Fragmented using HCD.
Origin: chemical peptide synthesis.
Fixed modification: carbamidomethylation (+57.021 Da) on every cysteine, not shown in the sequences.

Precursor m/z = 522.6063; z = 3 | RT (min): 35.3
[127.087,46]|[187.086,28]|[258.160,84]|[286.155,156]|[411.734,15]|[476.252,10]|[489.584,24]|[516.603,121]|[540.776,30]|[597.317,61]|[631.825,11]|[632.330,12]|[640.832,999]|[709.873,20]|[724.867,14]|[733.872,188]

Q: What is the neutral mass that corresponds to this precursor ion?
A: With 1.00728 as the proton mass, (m/z − 1.00728) × 3 = 1564.797 Da.

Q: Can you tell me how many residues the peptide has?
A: Its length is 12 residues.

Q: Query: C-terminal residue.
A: Arginine [R].

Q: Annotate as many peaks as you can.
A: 411.73 is y6^2+ | 476.25 is y7^2+ | 540.78 is y8^2+ | 597.32 is y9^2+ | 640.83 is y10^2+ | 733.87 is y11^2+ | 489.58 is y11^3+ | 286.16 is b2 | 631.83 is y10-18^2+ | 724.87 is y11-18^2+ | 258.16 is a2 | 516.60 is parent-18^3+ | 632.33 is y10-18^2+ M+1

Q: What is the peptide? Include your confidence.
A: VWSLEESRYLQR (99%)